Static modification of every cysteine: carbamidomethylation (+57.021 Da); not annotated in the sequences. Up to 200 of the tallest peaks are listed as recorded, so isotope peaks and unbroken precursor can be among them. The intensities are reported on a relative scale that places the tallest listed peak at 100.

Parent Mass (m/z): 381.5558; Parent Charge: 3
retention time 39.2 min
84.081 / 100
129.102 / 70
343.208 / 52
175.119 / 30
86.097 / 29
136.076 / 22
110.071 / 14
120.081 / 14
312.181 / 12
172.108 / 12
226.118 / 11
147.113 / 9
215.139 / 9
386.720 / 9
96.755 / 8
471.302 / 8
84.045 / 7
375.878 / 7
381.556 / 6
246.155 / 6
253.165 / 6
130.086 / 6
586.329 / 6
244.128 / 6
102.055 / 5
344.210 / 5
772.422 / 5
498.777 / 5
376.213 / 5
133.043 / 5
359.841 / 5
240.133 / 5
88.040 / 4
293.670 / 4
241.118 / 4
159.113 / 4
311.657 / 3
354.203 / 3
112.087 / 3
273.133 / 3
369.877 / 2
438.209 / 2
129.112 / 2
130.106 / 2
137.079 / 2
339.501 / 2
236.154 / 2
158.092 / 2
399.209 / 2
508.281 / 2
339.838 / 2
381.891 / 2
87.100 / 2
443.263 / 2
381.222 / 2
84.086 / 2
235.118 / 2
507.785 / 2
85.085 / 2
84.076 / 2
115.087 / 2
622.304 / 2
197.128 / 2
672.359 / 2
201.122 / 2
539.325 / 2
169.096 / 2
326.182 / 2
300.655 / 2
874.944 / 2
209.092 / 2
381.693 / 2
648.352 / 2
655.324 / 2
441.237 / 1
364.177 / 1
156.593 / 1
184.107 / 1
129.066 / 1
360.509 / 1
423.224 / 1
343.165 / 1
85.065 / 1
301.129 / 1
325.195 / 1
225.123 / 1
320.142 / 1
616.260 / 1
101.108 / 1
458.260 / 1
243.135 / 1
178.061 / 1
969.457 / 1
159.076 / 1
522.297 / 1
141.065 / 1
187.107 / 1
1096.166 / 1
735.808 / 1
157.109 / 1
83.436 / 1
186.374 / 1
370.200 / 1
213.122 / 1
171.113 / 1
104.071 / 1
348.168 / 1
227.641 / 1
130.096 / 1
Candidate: KEISVDKPAR, probability 99%
Modifications: none | Calculated mass: 1141.6455 Da | Precursor error: +0.0 ppm | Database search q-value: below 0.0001 | Protein match: BING4 C-terminal domain-containing protein (TRIADDRAFT_53071, B3RN80) | Residues: 395-404
Assignments:
imm. E-H2O	84.045
imm. K-NH3	84.081
imm. K-NH3 isotope	85.085
imm. L/I	86.097
imm. L/I isotope	87.100
imm. D	88.040
a1	101.108
imm. E	102.055
imm. R-NH3	112.087
imm. R	129.112
y1-H2O	157.109
y1-NH3	158.092
y3++	172.108
y1	175.119
y4-NH3++	227.641
y4++	236.154
b2-H2O	240.133
b2-NH3	241.118
y2	246.155
y5++	293.670
y3-H2O	325.195
y3-NH3	326.182
y3	343.208
y3 isotope	344.210
b3-NH3	354.203
precursor-NH3+++	375.878
precursor-NH3+++ isotope	376.213
precursor+++	381.556
precursor+++ isotope	381.891
y7++	386.720
b4-NH3	441.237
y8++	443.263
b4	458.260
y4	471.302
y9-H2O++	498.777
y9++	507.785
b5-H2O	539.325
y5	586.329
b6-NH3	655.324
b6	672.359
y7	772.422

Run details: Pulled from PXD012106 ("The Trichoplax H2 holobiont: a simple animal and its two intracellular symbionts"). Taxonomy: Trichoplax sp. H2. Recorded for this sample: material: whole animals. Enzyme used for proteolysis: trypsin. The spectra come from Q Exactive, and fragmentation was by HCD.